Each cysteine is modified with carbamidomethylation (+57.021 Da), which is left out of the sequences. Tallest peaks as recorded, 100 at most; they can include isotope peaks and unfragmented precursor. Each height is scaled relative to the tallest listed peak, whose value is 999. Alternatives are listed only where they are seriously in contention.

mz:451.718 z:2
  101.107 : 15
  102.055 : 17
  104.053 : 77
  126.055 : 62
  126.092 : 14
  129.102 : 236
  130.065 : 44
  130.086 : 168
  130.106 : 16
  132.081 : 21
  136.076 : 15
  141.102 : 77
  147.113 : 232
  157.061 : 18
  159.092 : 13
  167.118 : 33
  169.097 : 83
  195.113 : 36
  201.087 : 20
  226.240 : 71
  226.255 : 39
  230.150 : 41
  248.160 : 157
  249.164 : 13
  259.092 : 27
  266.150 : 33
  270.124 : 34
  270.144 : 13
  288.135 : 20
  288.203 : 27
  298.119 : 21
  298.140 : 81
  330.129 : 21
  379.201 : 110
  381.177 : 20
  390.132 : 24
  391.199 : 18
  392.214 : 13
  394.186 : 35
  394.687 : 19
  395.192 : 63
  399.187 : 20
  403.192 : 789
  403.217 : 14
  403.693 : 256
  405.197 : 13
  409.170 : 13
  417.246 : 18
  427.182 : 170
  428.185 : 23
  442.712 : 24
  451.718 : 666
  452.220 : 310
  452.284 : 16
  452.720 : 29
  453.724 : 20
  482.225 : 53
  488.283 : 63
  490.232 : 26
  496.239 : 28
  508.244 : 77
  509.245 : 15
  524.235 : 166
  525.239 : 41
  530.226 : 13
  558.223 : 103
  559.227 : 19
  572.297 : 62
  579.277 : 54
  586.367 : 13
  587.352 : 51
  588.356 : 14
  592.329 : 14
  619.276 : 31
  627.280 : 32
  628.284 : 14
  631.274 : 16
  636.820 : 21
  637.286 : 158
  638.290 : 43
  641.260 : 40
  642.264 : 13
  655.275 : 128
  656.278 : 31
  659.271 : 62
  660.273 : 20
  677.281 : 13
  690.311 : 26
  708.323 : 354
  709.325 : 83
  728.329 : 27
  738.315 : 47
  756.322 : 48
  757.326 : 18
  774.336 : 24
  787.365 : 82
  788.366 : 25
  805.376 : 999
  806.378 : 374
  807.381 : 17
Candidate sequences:
- PPAEEMTK: 99%
Mods: none
Monoisotopic mass: 901.4215 Da
Share of listed intensity explained: 87%
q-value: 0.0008
Neutral mass: 901.421 Da
Termini: one end was not made by the enzyme
Fragment assignments:
| m/z | ion |
|---|---|
| 805.376 | y(7)+ |
| 403.192 | y(7)++ |
| 451.718 | p++ |
| 806.378 | y(7)+ isotope |
| 708.323 | y(6)+ |
| 452.220 | p++ isotope |
| 403.693 | y(7)++ isotope |
| 129.102 | y(1)-H2O+ |
| 147.113 | y(1)+ |
| 427.182 | int(PAEE) |
| 130.086 | y(1)-NH3+ |
| 524.235 | b(5)+ |
| 637.286 | y(5)+ |
| 248.160 | y(2)+ |
| 655.275 | b(6)+ |
| 379.201 | y(3)+ |
| 558.223 | int(PAEEM) |
| 709.325 | y(6)+ isotope |
| 169.097 | int(PA) |
| 787.365 | y(7)-H2O+ |
| 298.140 | int(PAE) |
| 104.053 | imm. M |
| 141.102 | int(PA-CO) |
| 508.244 | y(4)+ |
| 395.192 | b(4)+ |
| 659.271 | int(PAEEMT) |
| 756.322 | b(7)+ |
| 738.315 | b(7)-H2O+ |
| 638.290 | y(5)+ isotope |
| 525.239 | b(5)+ isotope |
| 230.150 | y(2)-H2O+ |
| 195.113 | b(2)+ |
| 394.186 | y(7)-H2O++ |
| 266.150 | b(3)+ |
| 167.118 | a(2)+ |
| 627.280 | a(6)+ |
| 656.278 | b(6)+ isotope |
| 619.276 | y(5)-H2O+ |
| 452.720 | p++ 2nd isotope |
| 496.239 | a(5)+ |
| 259.092 | int(EE) |
| 728.329 | a(7)+ |
| 690.311 | y(6)-H2O+ |
| 490.232 | y(4)-H2O+ |
| 788.366 | y(7)-H2O+ isotope |
| 442.712 | p-H2O++ |
| 390.132 | int(EEM) |
| 428.185 | int(PAEE) isotope |
| 330.129 | int(AEE) |
| 660.273 | int(PAEEMT) isotope |
| 201.087 | int(AE) |
| 394.687 | y(7)-H2O++ isotope |
| 559.227 | int(PAEEM) isotope |
| 757.326 | b(7)+ isotope |
| 807.381 | y(7)+ 2nd isotope |
| 102.055 | imm. E |
| 130.106 | y(1)-H2O+ isotope |
| 101.107 | imm. K |
| 509.245 | y(4)+ isotope |
| 628.284 | a(6)+ isotope |
| 249.164 | y(2)+ isotope |

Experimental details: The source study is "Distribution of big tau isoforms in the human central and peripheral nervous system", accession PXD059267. The specimen is from Homo sapiens. The proteins had been digested by trypsin. The measurements used Orbitrap Exploris 480 as the mass spectrometer and HCD for fragmentation.